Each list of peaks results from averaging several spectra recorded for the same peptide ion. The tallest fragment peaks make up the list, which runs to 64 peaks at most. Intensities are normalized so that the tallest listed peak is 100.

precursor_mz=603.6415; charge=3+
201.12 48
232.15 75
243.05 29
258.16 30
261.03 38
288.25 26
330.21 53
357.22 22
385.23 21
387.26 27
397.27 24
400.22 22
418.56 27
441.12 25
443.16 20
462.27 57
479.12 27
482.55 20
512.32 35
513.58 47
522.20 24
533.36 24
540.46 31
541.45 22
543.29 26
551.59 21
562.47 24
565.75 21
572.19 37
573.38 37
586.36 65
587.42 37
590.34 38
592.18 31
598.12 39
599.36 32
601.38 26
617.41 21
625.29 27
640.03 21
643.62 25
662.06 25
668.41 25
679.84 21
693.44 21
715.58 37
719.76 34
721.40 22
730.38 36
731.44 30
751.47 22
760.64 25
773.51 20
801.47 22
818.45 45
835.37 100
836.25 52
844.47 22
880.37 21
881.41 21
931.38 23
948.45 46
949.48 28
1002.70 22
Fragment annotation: 462.27 -> y4 | 721.40 -> y6 | 835.37 -> y7 | 948.45 -> y8 | 201.12 -> b2 | 330.21 -> b3 | 443.16 -> b4 | 730.38 -> b7-H2O | 590.34 -> y5 or b5 | 601.38 -> b11-H2O^2 or y11-H2O^2 | 836.25 -> y7 M+1 | 949.48 -> y8 M+1
Potential peptides:
1. LSELFASLLNMQGEEK | near certain, 99%
Mods: none; Molecular formula: C79H129N19O27S; Monoisotopic mass: 1807.9026 Da; Bonds covered: 7 of 15; Stretches of unproven order: L1-S2, F5-L8, M11-Q12, G13-K16

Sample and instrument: Taxon: Escherichia coli. The spectra were recorded with HCD fragmentation. Fragment masses are of low resolution, good to about 0.5 m/z.